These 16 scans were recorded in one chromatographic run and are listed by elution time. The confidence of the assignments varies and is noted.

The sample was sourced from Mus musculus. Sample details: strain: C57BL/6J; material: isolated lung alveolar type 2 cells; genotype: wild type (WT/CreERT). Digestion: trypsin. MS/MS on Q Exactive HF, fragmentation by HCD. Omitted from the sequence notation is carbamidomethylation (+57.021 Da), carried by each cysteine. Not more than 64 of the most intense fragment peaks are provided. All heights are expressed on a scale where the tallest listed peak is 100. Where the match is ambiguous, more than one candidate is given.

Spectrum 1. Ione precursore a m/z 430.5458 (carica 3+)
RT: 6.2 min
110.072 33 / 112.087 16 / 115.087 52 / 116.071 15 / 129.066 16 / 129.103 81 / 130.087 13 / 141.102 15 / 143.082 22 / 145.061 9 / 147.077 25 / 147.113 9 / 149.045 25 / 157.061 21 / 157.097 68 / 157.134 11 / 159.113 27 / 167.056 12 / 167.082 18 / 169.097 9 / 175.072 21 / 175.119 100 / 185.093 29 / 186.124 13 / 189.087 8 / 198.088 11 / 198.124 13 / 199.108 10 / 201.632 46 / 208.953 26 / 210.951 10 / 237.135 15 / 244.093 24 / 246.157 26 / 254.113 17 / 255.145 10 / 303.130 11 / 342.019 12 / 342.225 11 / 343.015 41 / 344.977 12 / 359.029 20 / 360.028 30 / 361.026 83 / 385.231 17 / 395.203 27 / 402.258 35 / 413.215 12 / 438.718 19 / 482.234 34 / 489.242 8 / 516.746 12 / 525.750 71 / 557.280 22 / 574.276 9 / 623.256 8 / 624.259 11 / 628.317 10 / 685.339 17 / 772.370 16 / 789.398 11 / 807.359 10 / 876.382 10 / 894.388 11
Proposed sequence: AAPSSSSGAGDARR
Match confidence: 99%
Alternatives: none close
Intensity explained: 39%
Taxon: Mus musculus
Peak labels:
| m/z | ion |
|---|---|
| 112.087 | imm. R-NH3 |
| 115.087 | a2 |
| 143.082 | b2 |
| 175.119 | y1 |
| 201.632 | y3 2+ |
| 244.093 | AGD internal |
| 303.130 | SSGA internal |
| 385.231 | y3-NH3 |
| 395.203 | y8 2+ |
| 402.258 | y3 |
| 438.718 | y9 2+ |
| 482.234 | y10 2+ |
| 516.746 | y11-H2O 2+ |
| 525.750 | y11 2+ |
| 557.280 | y5-NH3 |
| 574.276 | y12 2+ |
| 628.317 | y6-NH3 |
| 685.339 | y7-NH3 |
| 772.370 | y8-NH3 |
| 789.398 | y8 |

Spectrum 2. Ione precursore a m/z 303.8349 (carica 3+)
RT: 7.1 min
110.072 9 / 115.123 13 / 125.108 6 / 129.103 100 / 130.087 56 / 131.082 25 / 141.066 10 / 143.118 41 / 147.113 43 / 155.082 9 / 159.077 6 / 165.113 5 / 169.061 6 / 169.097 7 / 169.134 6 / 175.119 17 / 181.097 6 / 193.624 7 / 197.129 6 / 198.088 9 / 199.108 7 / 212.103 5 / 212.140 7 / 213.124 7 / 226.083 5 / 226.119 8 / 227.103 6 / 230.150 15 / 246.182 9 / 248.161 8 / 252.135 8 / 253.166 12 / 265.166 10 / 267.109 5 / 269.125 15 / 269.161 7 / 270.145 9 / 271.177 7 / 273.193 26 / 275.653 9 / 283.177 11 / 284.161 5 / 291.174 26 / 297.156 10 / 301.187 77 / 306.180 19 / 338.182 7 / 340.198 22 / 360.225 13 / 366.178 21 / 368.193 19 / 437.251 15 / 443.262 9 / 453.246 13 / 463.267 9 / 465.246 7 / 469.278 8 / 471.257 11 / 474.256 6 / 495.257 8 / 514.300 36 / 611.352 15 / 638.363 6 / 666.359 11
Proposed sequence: DKHTGPVR
Match confidence: 35%
Alternatives: none close
Peak labels:
| m/z | ion |
|---|---|
| 110.072 | imm. H |
| 175.119 | y1 |
| 226.119 | b2-H2O |
| 227.103 | b2-NH3 |
| 368.193 | b7 2+ |
| 666.359 | y6 |

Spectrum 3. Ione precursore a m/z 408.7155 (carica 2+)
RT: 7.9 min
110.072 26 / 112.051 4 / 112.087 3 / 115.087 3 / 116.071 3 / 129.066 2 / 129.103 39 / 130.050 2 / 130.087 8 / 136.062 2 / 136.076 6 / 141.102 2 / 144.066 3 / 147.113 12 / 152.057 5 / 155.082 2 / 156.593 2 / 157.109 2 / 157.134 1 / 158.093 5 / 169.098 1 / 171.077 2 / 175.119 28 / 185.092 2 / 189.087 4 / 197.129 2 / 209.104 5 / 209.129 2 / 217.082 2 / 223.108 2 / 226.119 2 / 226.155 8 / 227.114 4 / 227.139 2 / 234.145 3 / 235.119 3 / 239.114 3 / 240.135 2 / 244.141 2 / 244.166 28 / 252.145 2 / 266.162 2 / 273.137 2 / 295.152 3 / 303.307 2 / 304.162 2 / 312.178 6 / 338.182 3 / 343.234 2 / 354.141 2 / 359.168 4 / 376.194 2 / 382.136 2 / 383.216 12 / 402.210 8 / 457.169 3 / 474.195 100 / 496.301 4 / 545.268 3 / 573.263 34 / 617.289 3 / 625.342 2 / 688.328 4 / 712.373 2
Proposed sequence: SRDDVPK
Match confidence: 95%
Alternatives: none close
Intensity explained: 57%
Taxon: Mus musculus
Peak labels:
| m/z | ion |
|---|---|
| 112.087 | imm. R-NH3 |
| 129.103 | y1-H2O |
| 130.087 | y1-NH3 |
| 147.113 | y1 |
| 197.129 | VP internal |
| 226.155 | y2-H2O |
| 227.114 | b2-NH3 |
| 227.139 | y2-NH3 |
| 244.141 | b2 |
| 244.166 | y2 |
| 343.234 | y3 |
| 359.168 | b3 |
| 457.169 | b4-NH3 |
| 474.195 | b4 |
| 545.268 | a5 |
| 573.263 | b5 |

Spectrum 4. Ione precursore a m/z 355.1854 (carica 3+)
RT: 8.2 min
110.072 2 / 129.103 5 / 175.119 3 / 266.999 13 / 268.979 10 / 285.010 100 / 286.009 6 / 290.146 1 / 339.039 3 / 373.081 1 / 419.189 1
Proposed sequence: SKLSQTEDR
Match confidence: 90%
Alternatives: none close
Intensity explained: 4%
Peak labels:
| m/z | ion |
|---|---|
| 175.119 | y1 |
| 290.146 | y2 |
| 419.189 | y3 |

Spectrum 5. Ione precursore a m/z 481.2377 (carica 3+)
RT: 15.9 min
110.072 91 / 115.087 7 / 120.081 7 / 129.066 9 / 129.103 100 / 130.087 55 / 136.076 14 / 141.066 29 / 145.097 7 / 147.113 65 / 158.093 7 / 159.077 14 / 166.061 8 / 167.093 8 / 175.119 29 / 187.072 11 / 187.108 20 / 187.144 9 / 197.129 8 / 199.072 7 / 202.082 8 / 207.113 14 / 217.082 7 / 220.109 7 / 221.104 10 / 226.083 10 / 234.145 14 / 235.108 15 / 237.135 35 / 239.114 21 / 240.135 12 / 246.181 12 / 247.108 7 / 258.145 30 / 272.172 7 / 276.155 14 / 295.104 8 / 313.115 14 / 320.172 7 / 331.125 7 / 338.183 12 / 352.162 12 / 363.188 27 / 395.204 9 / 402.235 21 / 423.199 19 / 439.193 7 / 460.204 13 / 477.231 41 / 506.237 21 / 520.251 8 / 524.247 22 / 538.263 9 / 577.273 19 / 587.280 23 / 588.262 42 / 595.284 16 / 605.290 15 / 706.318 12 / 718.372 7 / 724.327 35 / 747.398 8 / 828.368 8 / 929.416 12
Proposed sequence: ADVHTAELQNSEK
Match confidence: 99%
Alternatives: none close
Intensity explained: 72%
Taxon: Mus musculus
Peak labels:
| m/z | ion |
|---|---|
| 110.072 | imm. H |
| 129.103 | y1-H2O |
| 130.087 | y1-NH3 |
| 147.113 | y1 |
| 159.077 | a2 |
| 187.072 | b2 |
| 199.072 | SE-H2O internal |
| 202.082 | NS internal |
| 217.082 | SE internal |
| 221.104 | HT-H2O internal |
| 237.135 | VH internal |
| 239.114 | HT internal |
| 258.145 | a3 |
| 276.155 | y2 |
| 313.115 | NSE-H2O internal |
| 320.172 | VHT-H2O internal |
| 331.125 | NSE internal |
| 338.183 | VHT internal |
| 352.162 | DVH internal |
| 363.188 | y3 |
| 395.204 | a4 |
| 423.199 | b4 |
| 439.193 | HTAE internal |
| 460.204 | y4-NH3 |
| 477.231 | y4 |
| 506.237 | b5-H2O |
| 524.247 | b5 |
| 577.273 | b6-H2O |
| 587.280 | y5-H2O |
| 588.262 | y5-NH3 |
| 595.284 | b6 |
| 605.290 | y5 |
| 706.318 | b7-H2O |
| 718.372 | y6 |
| 724.327 | b7 |

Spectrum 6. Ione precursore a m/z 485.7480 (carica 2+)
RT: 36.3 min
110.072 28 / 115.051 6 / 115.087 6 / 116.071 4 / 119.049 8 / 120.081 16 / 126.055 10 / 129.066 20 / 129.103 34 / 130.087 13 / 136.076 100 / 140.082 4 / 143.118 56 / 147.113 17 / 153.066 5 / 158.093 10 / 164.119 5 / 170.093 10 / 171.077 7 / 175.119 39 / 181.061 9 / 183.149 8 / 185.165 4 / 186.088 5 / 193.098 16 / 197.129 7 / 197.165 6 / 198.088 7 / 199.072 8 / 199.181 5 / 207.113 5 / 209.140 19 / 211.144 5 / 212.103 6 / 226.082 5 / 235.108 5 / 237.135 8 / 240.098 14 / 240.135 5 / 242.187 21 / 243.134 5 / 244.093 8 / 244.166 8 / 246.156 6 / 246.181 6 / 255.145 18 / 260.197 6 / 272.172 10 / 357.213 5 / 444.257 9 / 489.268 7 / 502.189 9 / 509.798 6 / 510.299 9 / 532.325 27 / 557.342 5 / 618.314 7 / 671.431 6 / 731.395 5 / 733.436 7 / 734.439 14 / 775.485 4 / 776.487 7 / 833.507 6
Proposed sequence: [Gln->pyro-Glu]-QQLENEVK
Match confidence: 90%
Alternatives: none close
Intensity explained: 15%
Taxon: Mus musculus
Peak labels:
| m/z | ion |
|---|---|
| 129.103 | y1-H2O |
| 130.087 | y1-NH3 |
| 147.113 | y1 |
| 212.103 | a2 |
| 240.098 | b2 |
| 246.181 | y2 |
| 357.213 | y3-H2O |
| 489.268 | y4 |
| 618.314 | y5 |
| 731.395 | y6 |

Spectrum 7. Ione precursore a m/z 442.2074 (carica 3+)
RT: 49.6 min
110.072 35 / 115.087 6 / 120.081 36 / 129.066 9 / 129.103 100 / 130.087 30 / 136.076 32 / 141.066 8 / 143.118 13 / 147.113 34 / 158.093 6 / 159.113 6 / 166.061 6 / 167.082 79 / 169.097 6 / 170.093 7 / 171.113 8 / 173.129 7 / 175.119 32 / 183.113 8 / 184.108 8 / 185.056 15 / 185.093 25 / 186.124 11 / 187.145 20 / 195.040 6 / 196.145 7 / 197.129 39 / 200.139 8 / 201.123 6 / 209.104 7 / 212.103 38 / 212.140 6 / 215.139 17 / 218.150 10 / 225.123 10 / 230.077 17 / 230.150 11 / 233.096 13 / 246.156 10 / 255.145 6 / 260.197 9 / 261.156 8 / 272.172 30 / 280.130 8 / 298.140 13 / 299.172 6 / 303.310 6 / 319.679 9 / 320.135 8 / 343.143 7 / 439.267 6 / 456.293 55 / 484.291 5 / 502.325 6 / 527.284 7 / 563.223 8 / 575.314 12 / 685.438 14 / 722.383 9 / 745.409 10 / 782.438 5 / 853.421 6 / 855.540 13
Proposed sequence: EMPNMFGKENK
Match confidence: 90%
Alternatives: none close
Intensity explained: 24%
Taxon: Mus musculus
Peak labels:
| m/z | ion |
|---|---|
| 120.081 | imm. F |
| 129.103 | y1-H2O |
| 130.087 | y1-NH3 |
| 147.113 | y1 |
| 233.096 | a2 |
| 261.156 | y2 |
| 575.314 | y5 |
| 722.383 | y6 |
| 853.421 | y7 |

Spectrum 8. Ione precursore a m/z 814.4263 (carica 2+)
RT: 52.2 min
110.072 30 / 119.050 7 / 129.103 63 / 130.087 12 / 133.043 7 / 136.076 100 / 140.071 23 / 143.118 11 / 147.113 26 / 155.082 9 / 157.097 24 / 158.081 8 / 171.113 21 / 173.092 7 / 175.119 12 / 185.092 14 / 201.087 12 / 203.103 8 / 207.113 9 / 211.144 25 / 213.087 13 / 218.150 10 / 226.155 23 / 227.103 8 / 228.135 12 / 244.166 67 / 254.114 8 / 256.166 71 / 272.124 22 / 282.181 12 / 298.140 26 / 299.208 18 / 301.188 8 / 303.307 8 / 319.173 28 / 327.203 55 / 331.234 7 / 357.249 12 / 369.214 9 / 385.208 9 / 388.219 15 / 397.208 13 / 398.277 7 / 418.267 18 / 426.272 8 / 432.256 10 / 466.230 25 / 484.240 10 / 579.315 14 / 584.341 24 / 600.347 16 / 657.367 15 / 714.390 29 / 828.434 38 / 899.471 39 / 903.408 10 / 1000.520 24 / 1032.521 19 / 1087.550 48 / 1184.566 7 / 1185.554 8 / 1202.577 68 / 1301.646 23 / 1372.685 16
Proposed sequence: GVVAVDSTANGGPALGSR
Match confidence: 99%
Alternatives: none close
Intensity explained: 51%
Taxon: Mus musculus
Peak labels:
| m/z | ion |
|---|---|
| 129.103 | a2 |
| 143.118 | VA-CO internal |
| 155.082 | GP internal |
| 157.097 | b2 |
| 171.113 | VA internal |
| 173.092 | TA internal |
| 175.119 | y1 |
| 256.166 | b3 |
| 282.181 | PAL internal |
| 299.208 | a4 |
| 319.173 | y3 |
| 327.203 | b4 |
| 385.208 | VAVD internal |
| 398.277 | a5 |
| 426.272 | b5 |
| 432.256 | y4 |
| 600.347 | y6 |
| 657.367 | y7 |
| 714.390 | y8 |
| 828.434 | y9 |
| 899.471 | y10 |
| 1000.520 | y11 |
| 1087.550 | y12 |
| 1184.566 | y13-H2O |
| 1185.554 | y13-NH3 |
| 1202.577 | y13 |
| 1301.646 | y14 |
| 1372.685 | y15 |
Another precursor seems to contribute: EAAYAPPASGNQNHPGMYPVSGPK, 3+, precursor 814.05. Ions: y1 147.113, b2 201.087, y2 244.166, b3 272.124, y3 301.188, y4 388.219, y6 584.341, y10 1032.521

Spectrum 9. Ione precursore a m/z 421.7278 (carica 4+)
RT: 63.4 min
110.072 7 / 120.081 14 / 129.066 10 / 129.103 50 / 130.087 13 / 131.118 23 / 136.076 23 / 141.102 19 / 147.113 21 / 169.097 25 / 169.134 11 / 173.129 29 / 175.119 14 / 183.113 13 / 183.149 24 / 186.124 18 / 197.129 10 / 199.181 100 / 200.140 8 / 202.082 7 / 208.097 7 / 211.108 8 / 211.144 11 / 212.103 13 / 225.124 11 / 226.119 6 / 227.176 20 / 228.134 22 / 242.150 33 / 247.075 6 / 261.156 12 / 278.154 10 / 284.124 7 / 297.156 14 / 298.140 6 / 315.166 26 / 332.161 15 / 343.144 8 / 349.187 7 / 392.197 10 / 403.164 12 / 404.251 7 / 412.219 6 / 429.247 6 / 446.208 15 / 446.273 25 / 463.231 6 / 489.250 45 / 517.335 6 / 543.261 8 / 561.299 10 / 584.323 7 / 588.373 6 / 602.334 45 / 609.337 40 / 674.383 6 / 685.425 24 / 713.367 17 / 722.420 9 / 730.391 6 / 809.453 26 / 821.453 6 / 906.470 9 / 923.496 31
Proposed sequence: AKDMPPLMDPALKEK
Match confidence: 99%
Alternatives: none close
Intensity explained: 20%
Taxon: Mus musculus
Peak labels:
| m/z | ion |
|---|---|
| 129.103 | y1-H2O |
| 130.087 | y1-NH3 |
| 147.113 | y1 |
| 183.113 | b2-NH3 |
| 200.140 | b2 |
| 297.156 | b3-H2O |
| 298.140 | b3-NH3 |
| 315.166 | b3 |
| 404.251 | y3 |
| 446.208 | b4 |
| 517.335 | y4 |
| 543.261 | b5 |
| 588.373 | y5 |
| 685.425 | y6 |

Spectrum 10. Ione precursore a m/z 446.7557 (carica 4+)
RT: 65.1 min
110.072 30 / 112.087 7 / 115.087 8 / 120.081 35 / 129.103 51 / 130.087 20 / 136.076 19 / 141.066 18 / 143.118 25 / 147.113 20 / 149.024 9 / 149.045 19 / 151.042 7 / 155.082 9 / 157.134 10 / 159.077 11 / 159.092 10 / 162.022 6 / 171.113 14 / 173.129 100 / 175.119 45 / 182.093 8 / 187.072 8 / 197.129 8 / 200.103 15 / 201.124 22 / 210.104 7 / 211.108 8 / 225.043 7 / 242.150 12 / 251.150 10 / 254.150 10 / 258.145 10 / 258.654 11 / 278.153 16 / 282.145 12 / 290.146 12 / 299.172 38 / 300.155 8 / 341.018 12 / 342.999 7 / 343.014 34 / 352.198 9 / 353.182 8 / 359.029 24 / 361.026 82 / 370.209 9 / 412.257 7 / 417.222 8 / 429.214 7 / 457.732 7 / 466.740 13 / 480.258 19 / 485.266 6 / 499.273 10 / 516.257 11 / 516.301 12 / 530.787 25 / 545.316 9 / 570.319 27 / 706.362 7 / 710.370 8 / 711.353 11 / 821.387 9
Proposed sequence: QAVAQILPFRDQNRK
Match confidence: 90%
Alternatives: none close
Intensity explained: 29%
Taxon: Mus musculus
Peak labels:
| m/z | ion |
|---|---|
| 112.087 | imm. R-NH3 |
| 120.081 | imm. F |
| 129.103 | y1-H2O |
| 130.087 | y1-NH3 |
| 147.113 | y1 |
| 182.093 | b2-H2O |
| 200.103 | b2 |
| 242.150 | AVA internal |
| 282.145 | b3-NH3 |
| 299.172 | b3 |
| 352.198 | b4-H2O |
| 353.182 | b4-NH3 |
| 370.209 | b4 |
| 412.257 | VAQI internal |
| 480.258 | b5-H2O |
| 516.257 | PFRD internal |
| 530.787 | y8 2+ |
| 545.316 | y4 |

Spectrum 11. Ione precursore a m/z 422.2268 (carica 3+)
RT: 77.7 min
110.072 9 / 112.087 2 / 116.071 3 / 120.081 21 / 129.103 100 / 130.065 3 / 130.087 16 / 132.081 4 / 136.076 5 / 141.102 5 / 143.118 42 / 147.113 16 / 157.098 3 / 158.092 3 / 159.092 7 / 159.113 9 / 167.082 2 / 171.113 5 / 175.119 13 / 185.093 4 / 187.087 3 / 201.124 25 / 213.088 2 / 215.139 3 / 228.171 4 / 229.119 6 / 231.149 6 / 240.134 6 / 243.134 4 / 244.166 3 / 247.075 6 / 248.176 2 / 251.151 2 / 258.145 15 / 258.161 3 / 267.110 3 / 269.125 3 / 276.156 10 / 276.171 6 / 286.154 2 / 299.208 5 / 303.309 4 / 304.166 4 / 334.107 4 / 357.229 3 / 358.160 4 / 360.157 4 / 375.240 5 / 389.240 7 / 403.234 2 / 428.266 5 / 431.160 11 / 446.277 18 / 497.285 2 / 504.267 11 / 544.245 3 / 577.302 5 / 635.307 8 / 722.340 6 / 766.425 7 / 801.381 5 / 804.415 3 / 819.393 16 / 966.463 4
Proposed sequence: AVKFPSMDLEK
Match confidence: 99%
Alternatives: none close
Intensity explained: 77%
Taxon: Mus musculus
Peak labels:
| m/z | ion |
|---|---|
| 120.081 | imm. F |
| 129.103 | y1-H2O |
| 130.087 | y1-NH3 |
| 141.102 | b3-H2O 2+ |
| 143.118 | a2 |
| 147.113 | y1 |
| 157.098 | PS-CO internal |
| 167.082 | PS-H2O internal |
| 171.113 | b2 |
| 185.093 | PS internal |
| 201.124 | DL-CO internal |
| 215.139 | LE-CO internal |
| 228.171 | VK internal |
| 229.119 | DL internal |
| 243.134 | LE internal |
| 247.075 | MD internal |
| 248.176 | KF-CO internal |
| 258.145 | y2-H2O |
| 276.156 | y2 |
| 276.171 | KF internal |
| 299.208 | b3 |
| 334.107 | SMD internal |
| 358.160 | DLE internal |
| 360.157 | MDL internal |
| 375.240 | VKF internal |
| 389.240 | y3 |
| 428.266 | b4-H2O |
| 431.160 | PSMD internal |
| 446.277 | b4 |
| 504.267 | y4 |
| 544.245 | PSMDL internal |
| 635.307 | y5 |
| 722.340 | y6 |
| 801.381 | y7-H2O |
| 819.393 | y7 |
| 966.463 | y8 |

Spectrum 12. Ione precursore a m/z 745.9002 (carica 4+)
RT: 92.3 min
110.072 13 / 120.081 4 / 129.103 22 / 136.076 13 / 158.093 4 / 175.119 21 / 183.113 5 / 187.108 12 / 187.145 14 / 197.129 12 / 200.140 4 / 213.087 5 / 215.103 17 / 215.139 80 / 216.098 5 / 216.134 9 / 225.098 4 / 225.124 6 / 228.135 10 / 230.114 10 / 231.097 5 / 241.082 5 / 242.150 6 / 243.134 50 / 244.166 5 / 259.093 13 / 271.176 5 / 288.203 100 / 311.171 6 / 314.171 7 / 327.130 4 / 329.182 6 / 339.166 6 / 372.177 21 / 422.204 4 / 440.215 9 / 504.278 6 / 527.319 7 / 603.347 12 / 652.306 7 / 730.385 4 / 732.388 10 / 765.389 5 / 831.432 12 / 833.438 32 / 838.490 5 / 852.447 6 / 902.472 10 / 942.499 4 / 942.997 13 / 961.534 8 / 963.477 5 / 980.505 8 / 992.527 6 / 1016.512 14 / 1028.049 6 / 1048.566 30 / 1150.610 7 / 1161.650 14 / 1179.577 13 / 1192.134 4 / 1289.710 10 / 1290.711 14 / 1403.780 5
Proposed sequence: IEELNTQVAVHSEQIQISKTEVTDLR
Match confidence: 99%
Alternatives: none close
Intensity explained: 67%
Taxon: Mus musculus
Peak labels:
| m/z | ion |
|---|---|
| 110.072 | imm. H |
| 158.093 | y1-NH3 |
| 175.119 | y1 |
| 200.140 | LN-CO internal |
| 213.087 | TE-H2O internal |
| 215.139 | a2 |
| 216.098 | NT internal |
| 216.134 | SK internal |
| 225.098 | HS internal |
| 225.124 | b2-H2O |
| 228.135 | LN internal |
| 230.114 | TQ internal |
| 231.097 | TE internal |
| 241.082 | EE-H2O internal |
| 242.150 | QI internal |
| 243.134 | b2 |
| 259.093 | EE internal |
| 271.176 | y2-NH3 |
| 288.203 | y2 |
| 311.171 | LNT-H2O internal |
| 329.182 | LNT internal |
| 372.177 | b3 |
| 504.278 | y4 |
| 603.347 | y5 |
| 732.388 | y6 |
| 833.438 | y7 |
| 942.499 | y16 2+ |
| 961.534 | y8 |
| 980.505 | b9-H2O |
| 1048.566 | y9 |
| 1161.650 | y10 |
| 1289.710 | y11 |
| 1290.711 | y11 isotope |

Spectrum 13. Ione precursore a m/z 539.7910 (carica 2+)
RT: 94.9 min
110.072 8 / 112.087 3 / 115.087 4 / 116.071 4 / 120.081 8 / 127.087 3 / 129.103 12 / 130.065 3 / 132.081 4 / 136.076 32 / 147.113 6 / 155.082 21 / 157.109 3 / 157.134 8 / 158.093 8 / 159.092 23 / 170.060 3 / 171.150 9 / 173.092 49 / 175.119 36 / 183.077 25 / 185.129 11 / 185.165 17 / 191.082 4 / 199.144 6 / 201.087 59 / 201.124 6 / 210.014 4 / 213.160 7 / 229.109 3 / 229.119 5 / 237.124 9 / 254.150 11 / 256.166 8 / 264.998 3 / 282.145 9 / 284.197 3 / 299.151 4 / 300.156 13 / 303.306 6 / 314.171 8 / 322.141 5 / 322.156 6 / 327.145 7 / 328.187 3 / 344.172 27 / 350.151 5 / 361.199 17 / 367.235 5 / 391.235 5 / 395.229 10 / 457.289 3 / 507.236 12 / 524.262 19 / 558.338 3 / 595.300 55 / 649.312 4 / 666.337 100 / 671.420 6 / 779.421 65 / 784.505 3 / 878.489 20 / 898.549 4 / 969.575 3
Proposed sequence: EAVLAAYWR
Match confidence: 99%
Alternatives: none close
Intensity explained: 76%
Taxon: Mus musculus
Peak labels:
| m/z | ion |
|---|---|
| 112.087 | imm. R-NH3 |
| 136.076 | imm. Y |
| 157.109 | y1-H2O |
| 157.134 | LA-CO internal |
| 158.093 | y1-NH3 |
| 159.092 | imm. W |
| 173.092 | a2 |
| 175.119 | y1 |
| 183.077 | b2-H2O |
| 185.129 | LA internal |
| 185.165 | VL-CO internal |
| 201.087 | b2 |
| 213.160 | VL internal |
| 256.166 | LAA internal |
| 282.145 | b3-H2O |
| 284.197 | AVL internal |
| 300.156 | b3 |
| 322.156 | YW-CO internal |
| 344.172 | y2-NH3 |
| 350.151 | YW internal |
| 361.199 | y2 |
| 395.229 | b4-H2O |
| 507.236 | y3-NH3 |
| 524.262 | y3 |
| 595.300 | y4 |
| 649.312 | y5-NH3 |
| 666.337 | y5 |
| 779.421 | y6 |
| 878.489 | y7 |
Another precursor seems to contribute: VVTYGMANLLTGPKR, 3+, precursor 540.64. Ions: b2 199.144, y4 457.289, y5 558.338, y6 671.420, y7 784.505, y8 898.549

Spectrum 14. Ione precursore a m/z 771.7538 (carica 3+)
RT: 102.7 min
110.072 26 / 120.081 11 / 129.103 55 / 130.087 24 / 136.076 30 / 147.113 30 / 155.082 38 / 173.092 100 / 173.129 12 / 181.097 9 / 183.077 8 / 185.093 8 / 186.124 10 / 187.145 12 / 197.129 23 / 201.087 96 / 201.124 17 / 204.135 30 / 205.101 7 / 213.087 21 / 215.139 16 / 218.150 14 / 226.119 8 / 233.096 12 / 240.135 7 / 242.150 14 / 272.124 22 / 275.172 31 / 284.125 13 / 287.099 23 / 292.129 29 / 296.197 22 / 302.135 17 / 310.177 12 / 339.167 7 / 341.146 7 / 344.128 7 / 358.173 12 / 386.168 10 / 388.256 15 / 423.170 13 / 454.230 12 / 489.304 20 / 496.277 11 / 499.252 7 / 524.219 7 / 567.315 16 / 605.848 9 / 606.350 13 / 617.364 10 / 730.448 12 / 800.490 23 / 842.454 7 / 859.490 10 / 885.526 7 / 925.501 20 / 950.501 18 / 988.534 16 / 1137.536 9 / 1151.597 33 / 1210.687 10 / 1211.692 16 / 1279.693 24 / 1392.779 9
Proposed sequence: ITVVYAENGTVLQGTTVASVYK
Match confidence: 90%
Alternatives: none close
Intensity explained: 23%
Taxon: Mus musculus
Peak labels:
| m/z | ion |
|---|---|
| 129.103 | y1-H2O |
| 130.087 | y1-NH3 |
| 136.076 | imm. Y |
| 147.113 | y1 |
| 187.145 | a2 |
| 197.129 | b2-H2O |
| 215.139 | b2 |
| 296.197 | b3-H2O |
| 310.177 | y2 |
| 496.277 | y4 |
| 567.315 | y5 |
| 925.501 | y9 |

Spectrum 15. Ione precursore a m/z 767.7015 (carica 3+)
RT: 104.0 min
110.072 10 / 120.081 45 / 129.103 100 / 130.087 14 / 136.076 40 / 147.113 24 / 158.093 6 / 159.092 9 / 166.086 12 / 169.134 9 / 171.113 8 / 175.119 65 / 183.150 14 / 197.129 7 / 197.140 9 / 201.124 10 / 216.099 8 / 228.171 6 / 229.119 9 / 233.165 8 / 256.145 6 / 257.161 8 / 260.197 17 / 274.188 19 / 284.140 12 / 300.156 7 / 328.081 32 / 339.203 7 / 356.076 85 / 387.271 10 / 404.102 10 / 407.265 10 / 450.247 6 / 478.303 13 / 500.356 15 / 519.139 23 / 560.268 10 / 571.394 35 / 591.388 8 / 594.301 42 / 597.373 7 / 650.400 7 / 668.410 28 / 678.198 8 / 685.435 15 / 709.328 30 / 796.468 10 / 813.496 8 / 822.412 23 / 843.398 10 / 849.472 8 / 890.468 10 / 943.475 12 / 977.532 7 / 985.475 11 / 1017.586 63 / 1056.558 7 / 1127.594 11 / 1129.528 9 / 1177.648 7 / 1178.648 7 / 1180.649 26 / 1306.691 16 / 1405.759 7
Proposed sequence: SKATGDPWLTDGSYLDGSGFAR
Match confidence: 90%
Alternatives: none close
Intensity explained: 27%
Peak labels:
| m/z | ion |
|---|---|
| 120.081 | imm. F |
| 136.076 | imm. Y |
| 158.093 | y1-NH3 |
| 159.092 | imm. W |
| 175.119 | y1 |
| 450.247 | y4 |
| 560.268 | b6 |
| 594.301 | y6 |
| 709.328 | y7 |
| 822.412 | y8 |
| 843.398 | b8 |
| 985.475 | y9 |
| 1129.528 | y11 |

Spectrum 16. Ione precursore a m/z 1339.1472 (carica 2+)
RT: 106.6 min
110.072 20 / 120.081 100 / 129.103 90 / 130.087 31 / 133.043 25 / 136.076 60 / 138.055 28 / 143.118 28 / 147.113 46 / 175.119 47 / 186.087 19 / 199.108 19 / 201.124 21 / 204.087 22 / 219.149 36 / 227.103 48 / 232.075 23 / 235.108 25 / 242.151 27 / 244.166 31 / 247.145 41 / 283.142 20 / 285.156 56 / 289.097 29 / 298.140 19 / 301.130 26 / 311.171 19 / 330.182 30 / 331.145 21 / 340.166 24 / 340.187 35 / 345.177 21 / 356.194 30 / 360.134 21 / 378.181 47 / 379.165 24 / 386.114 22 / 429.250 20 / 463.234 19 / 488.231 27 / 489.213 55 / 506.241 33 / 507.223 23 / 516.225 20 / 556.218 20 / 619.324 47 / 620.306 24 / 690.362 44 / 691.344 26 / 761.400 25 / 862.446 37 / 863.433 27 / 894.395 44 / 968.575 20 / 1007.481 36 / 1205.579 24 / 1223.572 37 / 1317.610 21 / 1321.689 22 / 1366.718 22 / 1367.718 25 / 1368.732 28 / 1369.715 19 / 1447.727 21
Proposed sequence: AVNACGINCSALLQDDITAAIQCAK
Match confidence: 90%
Alternatives: none close
Intensity explained: 39%
Taxon: Mus musculus
Peak labels:
| m/z | ion |
|---|---|
| 129.103 | y1-H2O |
| 130.087 | y1-NH3 |
| 133.043 | imm. C(cam) |
| 143.118 | a2 |
| 147.113 | y1 |
| 201.124 | y2-NH3 |
| 285.156 | b3 |
| 289.097 | ACG internal |
| 331.145 | CGI internal |
| 356.194 | b4 |
| 360.134 | QCA internal |
| 378.181 | y3 |
| 488.231 | y4-H2O |
| 489.213 | y4-NH3 |
| 506.241 | y4 |
| 516.225 | b5 |
| 556.218 | b6-NH3 |
| 619.324 | y5 |
| 690.362 | y6 |
| 761.400 | y7 |
| 862.446 | y8 |
| 1205.579 | y11 |